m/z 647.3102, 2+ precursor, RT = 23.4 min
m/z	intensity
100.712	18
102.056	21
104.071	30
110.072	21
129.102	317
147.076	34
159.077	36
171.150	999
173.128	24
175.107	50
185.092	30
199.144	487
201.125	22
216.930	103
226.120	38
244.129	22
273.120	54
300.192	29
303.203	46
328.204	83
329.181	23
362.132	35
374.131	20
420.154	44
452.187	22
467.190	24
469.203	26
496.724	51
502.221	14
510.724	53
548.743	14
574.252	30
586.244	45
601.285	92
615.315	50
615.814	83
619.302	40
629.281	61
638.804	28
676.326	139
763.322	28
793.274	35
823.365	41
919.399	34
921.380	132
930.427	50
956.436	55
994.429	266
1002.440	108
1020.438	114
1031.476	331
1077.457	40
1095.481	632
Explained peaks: internal-TG = 159.077 | a2 = 171.150 | internal-VT-CO = 173.128 | y2 = 175.107 | b2 = 199.144 | internal-VT = 201.125 | internal-DK = 244.129 | internal-TGN = 273.120 | b3 = 300.192 | y3 = 303.203 | internal-GSND = 374.131 | internal-TGNM[+15.9949] = 420.154 | y9^2+ = 469.203 | parent-CH4SO^2+ = 615.315 | y6 = 619.302 | parent-NH3^2+ = 638.804 | y7 = 676.326 | y8 = 823.365 | y9-H2O = 919.399 | y10-CH4SO = 930.427 | y10 = 994.429 | y11-CH4SO = 1031.476 | y11-H2O = 1077.457 | y11 = 1095.481
Matches:
1. VVTGNM[+15.9949]GSNDKVG (0.99)
Molecular formula: C51H88N16O21S; Monoisotopic mass: 1292.6031 Da; Precursor error: +2.1 ppm; Explained intensity: 67%; Cleavages seen: 8 of 12; From protein: Desmoglein-1 (DSG1, Q02413); Protein positions: 393-405; Measured neutral mass: 1292.606 Da; Order not shown by the fragments: S8-D10, V12-G13

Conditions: The sample was sourced from Homo sapiens. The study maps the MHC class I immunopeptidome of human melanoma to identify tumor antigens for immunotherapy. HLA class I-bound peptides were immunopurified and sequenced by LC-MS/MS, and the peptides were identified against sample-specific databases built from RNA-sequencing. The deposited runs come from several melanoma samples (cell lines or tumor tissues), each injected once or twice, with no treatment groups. Sample conditions: extract: MHC class I immunoprecipitated peptides. The peptides under study were measured in the absence of a protease digestion step. The experiment used orbitrap as its mass spectrometer.